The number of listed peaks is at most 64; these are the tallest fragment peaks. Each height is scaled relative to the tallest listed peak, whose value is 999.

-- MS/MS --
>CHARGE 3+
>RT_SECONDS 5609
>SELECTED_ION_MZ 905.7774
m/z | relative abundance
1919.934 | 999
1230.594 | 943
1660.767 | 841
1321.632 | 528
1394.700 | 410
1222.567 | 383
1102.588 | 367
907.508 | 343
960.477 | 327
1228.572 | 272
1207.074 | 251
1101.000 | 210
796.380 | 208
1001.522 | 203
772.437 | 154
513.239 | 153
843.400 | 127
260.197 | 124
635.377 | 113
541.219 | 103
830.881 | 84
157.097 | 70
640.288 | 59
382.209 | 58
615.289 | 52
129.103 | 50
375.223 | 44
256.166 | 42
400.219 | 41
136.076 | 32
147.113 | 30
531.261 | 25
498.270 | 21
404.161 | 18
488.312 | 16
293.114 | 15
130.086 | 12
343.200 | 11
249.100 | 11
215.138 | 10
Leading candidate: (+43.01)-LVSGMQHPGSAGGVYETTQHFIDIK 85%; or other 15%
Mods: carbamylation on the N-terminus | Formula: C119H183N33O38S | Calculated monoisotopic mass: 2714.3122 Da | Precursor mass error: -0.7 ppm | Explained intensity: 68% | Backbone bonds with an ion: 15 of 24 | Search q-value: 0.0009 | From protein: Protein ERGIC-53 (LMAN1, P49257) | Position in protein: 416-440 | Stretches of unproven order: Q6-H7, P8-G13, Y15-E16, T17-Q19
Matched peaks: 147.11 (y1), 260.20 (y2), 375.22 (y3), 488.31 (y4), 635.38 (y5), 772.44 (y6), 1102.59 (y9), 1394.70 (y11), 1919.93 (y18), 960.48 (y18^2), 1230.59 (y23^2), 157.10 (b1), 256.17 (b2), 343.20 (b3), 400.22 (b4), 531.26 (b5), 796.38 (b7), 1222.57 (b13), 1321.63 (b14), 1228.57 (b23^2), 130.09 (y1-NH3), 382.21 (b4-H2O), 129.10 (a1), 293.11 (internal YE), 404.16 (internal SGMQ), 136.08 (immonium Y)

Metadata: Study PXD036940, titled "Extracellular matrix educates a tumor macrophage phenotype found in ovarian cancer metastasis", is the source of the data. The sample was taken from Homo sapiens. Conditions of this sample: clinical group: ovarian cancer metastasis; extract: ECM enrichment, urea solubilization, trypsin digest. Proteins were proteolysed with trypsin. Analysis was carried out on Q Exactive.